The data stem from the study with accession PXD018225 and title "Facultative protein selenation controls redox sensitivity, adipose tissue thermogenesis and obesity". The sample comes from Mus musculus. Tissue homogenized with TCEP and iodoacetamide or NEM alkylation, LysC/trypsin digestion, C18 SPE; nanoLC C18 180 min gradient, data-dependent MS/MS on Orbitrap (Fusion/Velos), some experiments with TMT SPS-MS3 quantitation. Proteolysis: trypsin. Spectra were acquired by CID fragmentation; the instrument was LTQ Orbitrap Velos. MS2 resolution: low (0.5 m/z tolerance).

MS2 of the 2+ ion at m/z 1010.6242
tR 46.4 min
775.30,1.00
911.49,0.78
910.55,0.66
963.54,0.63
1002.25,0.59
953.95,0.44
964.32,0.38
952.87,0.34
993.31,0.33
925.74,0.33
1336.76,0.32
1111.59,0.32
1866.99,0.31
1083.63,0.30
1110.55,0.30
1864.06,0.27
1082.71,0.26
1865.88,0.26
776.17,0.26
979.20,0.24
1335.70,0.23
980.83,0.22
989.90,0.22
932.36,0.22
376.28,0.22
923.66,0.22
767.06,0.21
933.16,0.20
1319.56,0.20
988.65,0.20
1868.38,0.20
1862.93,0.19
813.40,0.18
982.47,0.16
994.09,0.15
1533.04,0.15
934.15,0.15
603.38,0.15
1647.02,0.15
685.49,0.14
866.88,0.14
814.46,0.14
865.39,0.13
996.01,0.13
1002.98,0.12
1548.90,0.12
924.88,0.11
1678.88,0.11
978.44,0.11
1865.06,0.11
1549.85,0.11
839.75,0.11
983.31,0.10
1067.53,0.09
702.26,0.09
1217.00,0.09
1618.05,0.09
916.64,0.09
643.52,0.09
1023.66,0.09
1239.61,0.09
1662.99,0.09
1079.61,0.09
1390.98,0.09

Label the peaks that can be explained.
376.28 -> y1 +K[TMT6plex], 603.38 -> y3 +NL, 813.40 -> y5 +PL, 1023.66 -> y7 +LP, 1335.70 -> y11, 1548.90 -> y13 +GR, 775.30 -> y13++, 685.49 -> b4, 839.75 -> y14++ or b6, 910.55 -> y6 or b7, 1110.55 -> y8 or b9, 1549.85 -> y13 isotope

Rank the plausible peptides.
#1 [TMT6plex]-IEGRPGASLPPLNLK[TMT6plex], probability 99%